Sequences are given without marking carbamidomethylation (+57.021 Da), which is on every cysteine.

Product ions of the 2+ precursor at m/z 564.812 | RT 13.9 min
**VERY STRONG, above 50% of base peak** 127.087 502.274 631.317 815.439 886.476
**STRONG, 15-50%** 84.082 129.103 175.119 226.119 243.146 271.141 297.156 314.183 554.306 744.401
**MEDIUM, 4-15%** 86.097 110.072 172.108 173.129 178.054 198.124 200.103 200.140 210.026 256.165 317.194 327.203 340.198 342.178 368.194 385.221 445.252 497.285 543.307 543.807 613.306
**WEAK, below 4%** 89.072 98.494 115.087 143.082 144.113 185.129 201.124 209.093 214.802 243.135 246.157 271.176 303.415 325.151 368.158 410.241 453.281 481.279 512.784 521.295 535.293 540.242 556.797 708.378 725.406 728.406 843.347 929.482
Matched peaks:
mz,ion
886.476,y10
631.317,y7
502.274,y6
815.439,y9
744.401,y8
243.146,b2
226.119,b2-NH3
297.156,b3-NH3
314.183,b3
175.119,y1
271.141,int. GAAA
86.097,imm(L/I)
368.194,b4-NH3
200.103,int. GAA
445.252,y5
385.221,b4
613.306,y7-H2O
256.165,int. AAL
317.194,y3
246.157,y2
143.082,int. AA
481.279,b5-NH3
185.129,int. AL
243.135,int. LE
115.087,int. AA-CO
Peptide candidates:
1. AK(+43.01)AALEGGAAAR | 0.80
2. (+43.01)-AKAALEGGAAAR | 0.05
The doubt is over which residue is modified.
Taxon: Candidatus Nitrospira; Observed mass: 1127.609 Da

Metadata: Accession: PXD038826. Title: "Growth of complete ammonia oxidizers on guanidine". Taxon: Candidatus Nitrospira inopinata. Peptides were generated by digestion with trypsin. The mass spectrometer used was Q Exactive HF, with HCD as the fragmentation method.